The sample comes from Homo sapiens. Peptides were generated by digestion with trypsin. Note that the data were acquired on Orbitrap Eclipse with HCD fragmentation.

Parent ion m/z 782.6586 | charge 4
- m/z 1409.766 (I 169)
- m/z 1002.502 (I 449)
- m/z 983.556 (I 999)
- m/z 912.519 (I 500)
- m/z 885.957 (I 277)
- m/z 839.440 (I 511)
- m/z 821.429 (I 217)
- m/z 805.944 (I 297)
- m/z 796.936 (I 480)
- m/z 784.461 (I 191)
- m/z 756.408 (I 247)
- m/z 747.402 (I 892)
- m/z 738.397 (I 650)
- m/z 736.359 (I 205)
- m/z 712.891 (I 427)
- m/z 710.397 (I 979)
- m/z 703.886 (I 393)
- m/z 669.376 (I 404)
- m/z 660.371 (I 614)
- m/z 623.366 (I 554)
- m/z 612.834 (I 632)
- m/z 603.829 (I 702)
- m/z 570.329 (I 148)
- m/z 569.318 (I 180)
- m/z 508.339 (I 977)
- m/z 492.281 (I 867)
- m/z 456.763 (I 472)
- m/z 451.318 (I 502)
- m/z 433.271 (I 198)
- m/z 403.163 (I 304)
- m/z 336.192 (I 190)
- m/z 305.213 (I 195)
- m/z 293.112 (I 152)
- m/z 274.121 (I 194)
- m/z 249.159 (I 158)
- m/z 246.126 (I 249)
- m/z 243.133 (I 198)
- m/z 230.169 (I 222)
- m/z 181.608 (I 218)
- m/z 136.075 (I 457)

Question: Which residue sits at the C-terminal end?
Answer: K, that is, lysine.

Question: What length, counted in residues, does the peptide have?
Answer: It has 23 residues.

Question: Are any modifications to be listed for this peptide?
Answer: Yes, it bears a TMTpro tag on the N-terminus, carbamidomethylation on C14 and a TMTpro tag on K23.

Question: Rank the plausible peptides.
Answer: (+304.21)-QHTLQAPGSISSVC(+57.02)LELYESDGK(+304.21)
Conf.: near certain, 99%

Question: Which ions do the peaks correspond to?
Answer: {"imm. Y": 136.075, "LE internal": 243.133, "C(+57.02)L-CO internal": 246.126, "C(+57.02)L internal": 274.121, "YE internal": 293.112, "tag ion": 305.213, "b3^2+": 336.192, "C(+57.02)LE internal": 403.163, "b1": 433.271, "y1": 451.318, "b5^2+": 456.763, "b6^2+": 492.281, "y2": 508.339, "b8^2+": 569.318, "b2": 570.329, "b9-H2O^2+": 603.829, "b9^2+": 612.834, "y3": 623.366, "b10-H2O^2+": 660.371, "b10^2+": 669.376, "b11-H2O^2+": 703.886, "y4": 710.397, "b11^2+": 712.891, "b12-H2O^2+": 747.402, "b12^2+": 756.408, "b4": 784.461, "b13-H2O^2+": 796.936, "b13^2+": 805.944, "y5-H2O": 821.429, "y5": 839.440, "b14^2+": 885.957, "b5": 912.519, "b6": 983.556, "y6": 1002.502}

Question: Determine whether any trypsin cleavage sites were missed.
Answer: No, none.

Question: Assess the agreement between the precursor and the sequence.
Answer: Theoretical m/z = 782.6611, thus error = -3.2 ppm.